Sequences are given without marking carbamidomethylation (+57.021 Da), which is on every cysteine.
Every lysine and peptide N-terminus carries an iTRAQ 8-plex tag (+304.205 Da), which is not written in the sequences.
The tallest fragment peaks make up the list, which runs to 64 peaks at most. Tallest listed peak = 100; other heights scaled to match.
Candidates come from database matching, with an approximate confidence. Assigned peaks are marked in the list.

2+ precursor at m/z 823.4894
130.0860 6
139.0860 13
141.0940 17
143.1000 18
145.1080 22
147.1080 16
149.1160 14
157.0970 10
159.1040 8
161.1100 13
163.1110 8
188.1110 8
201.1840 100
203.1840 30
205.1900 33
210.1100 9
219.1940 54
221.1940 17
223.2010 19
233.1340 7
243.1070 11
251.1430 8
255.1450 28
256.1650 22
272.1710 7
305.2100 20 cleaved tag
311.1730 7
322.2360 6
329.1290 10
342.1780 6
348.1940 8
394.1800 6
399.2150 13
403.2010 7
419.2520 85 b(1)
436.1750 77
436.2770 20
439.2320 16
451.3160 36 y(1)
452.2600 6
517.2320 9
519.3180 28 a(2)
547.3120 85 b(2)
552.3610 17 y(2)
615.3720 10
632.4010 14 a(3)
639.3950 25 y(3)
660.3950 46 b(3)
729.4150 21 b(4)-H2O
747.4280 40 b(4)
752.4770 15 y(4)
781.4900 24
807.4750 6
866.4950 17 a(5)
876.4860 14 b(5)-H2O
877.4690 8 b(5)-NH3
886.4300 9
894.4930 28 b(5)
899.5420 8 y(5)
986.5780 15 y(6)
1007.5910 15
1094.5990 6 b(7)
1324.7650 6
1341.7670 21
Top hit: NQLSFLSTK
Posterior probability: 0.99
Monoisotopic mass: 1644.9660 Da | Precursor mass error: -1.1 ppm | Explained intensity: 40% | Bonds covered: 8 of 8 | Protein: NADH dehydrogenase subunit 11 (nad11-b, F1DGQ3) | Location: 424-432 | Protein's organism: Phaeodactylum tricornutum | Residues whose order the peaks leave open: none

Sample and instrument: organism=Phaeodactylum tricornutum. Sample details: material: cells. Cleaved with trypsin. Run on LTQ Orbitrap Velos.